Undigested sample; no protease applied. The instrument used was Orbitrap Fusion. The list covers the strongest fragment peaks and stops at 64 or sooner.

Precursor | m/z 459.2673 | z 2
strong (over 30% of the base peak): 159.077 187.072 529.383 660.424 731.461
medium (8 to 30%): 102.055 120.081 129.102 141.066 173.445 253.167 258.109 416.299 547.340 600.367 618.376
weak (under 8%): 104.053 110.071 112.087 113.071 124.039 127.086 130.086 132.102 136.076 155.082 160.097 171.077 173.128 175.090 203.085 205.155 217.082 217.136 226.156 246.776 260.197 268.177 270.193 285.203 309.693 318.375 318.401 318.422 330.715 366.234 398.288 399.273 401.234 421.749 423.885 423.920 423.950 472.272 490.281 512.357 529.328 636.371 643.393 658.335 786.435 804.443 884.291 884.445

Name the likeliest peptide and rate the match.
GEAMLRKI
How sure: 0.99

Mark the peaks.
immonium E at 102.06; immonium M at 104.05; immonium R-NH3 at 112.09; y1+ at 132.10; a2+ at 159.08; AM-CO internal at 175.09; b2+ at 187.07; AM internal at 203.09; b3+ at 258.11; y2+ at 260.20; LR internal at 270.19; RK internal at 285.20; y5++ at 330.72; y6++ at 366.23; y3-H2O+ at 398.29; y3-NH3+ at 399.27; MLR internal at 401.23; y3+ at 416.30; y7-H2O++ at 421.75; AMLR internal at 472.27; y4-NH3+ at 512.36; MLRK internal at 529.33; y4+ at 529.38; y5-NH3+ at 643.39; b6+ at 658.34; y5+ at 660.42; y6+ at 731.46; b7+ at 786.44

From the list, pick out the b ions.
b2, b3, b6 and b7.

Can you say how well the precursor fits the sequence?
+3.9 ppm, based on a calculated m/z of 459.2655.

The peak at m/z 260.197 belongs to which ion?
Ion y2+ is the peak at m/z 260.197: the last 2 residues (KI), charge 1+.

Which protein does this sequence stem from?
Spatacsin (SPG11, Q96JI7), residues 2016 to 2023.